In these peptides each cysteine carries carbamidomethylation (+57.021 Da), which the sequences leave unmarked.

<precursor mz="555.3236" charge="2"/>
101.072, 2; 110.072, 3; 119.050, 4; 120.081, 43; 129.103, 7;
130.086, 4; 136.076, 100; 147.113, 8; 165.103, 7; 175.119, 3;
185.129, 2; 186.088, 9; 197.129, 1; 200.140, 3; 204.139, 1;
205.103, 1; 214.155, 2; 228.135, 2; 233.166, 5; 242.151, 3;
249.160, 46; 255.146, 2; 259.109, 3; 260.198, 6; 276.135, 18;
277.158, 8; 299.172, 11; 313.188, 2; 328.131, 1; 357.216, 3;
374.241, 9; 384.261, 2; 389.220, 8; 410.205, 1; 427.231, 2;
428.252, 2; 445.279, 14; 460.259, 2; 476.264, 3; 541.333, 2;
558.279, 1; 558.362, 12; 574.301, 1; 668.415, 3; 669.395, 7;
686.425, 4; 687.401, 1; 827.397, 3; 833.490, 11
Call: YLFQIANIK
Match confidence: confident
Elemental formula: C54H84N12O13
Monoisotopic mass: 1108.6281 Da
Precursor error: +4.1 ppm
Share of listed intensity explained: 88%
Bonds covered: 7 of 8
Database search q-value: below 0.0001
Residues whose order the peaks leave open: Y1-L2
What each peak is:
101.072, 2 immonium Q; 110.072, 3 unassigned; 119.050, 4 unassigned; 120.081, 43 immonium F; 129.103, 7 y1-18;
130.086, 4 y1-17; 136.076, 100 immonium Y; 147.113, 8 y1; 165.103, 7 unassigned; 175.119, 3 unassigned;
185.129, 2 int IA; 186.088, 9 int AN; 197.129, 1 unassigned; 200.140, 3 int NI-28; 204.139, 1 unassigned;
205.103, 1 unassigned; 214.155, 2 int QI-28; 228.135, 2 int NI; 233.166, 5 unassigned; 242.151, 3 int QI;
249.160, 46 a2; 255.146, 2 unassigned; 259.109, 3 unassigned; 260.198, 6 y2; 276.135, 18 int FQ;
277.158, 8 b2; 299.172, 11 int IAN; 313.188, 2 int QIA; 328.131, 1 unassigned; 357.216, 3 y3-17;
374.241, 9 y3; 384.261, 2 unassigned; 389.220, 8 int LFQ; 410.205, 1 unassigned; 427.231, 2 int QIAN;
428.252, 2 y4-17; 445.279, 14 y4; 460.259, 2 int FQIA; 476.264, 3 unassigned; 541.333, 2 y5-17;
558.279, 1 unassigned; 558.362, 12 y5; 574.301, 1 unassigned; 668.415, 3 unassigned; 669.395, 7 y6-17;
686.425, 4 y6; 687.401, 1 unassigned; 827.397, 3 unassigned; 833.490, 11 y7

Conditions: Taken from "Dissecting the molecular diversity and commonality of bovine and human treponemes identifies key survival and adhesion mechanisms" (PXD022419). Conditions of this sample: material: cell pellet. Digestion protease: trypsin. Mass spectrometer: Q Exactive.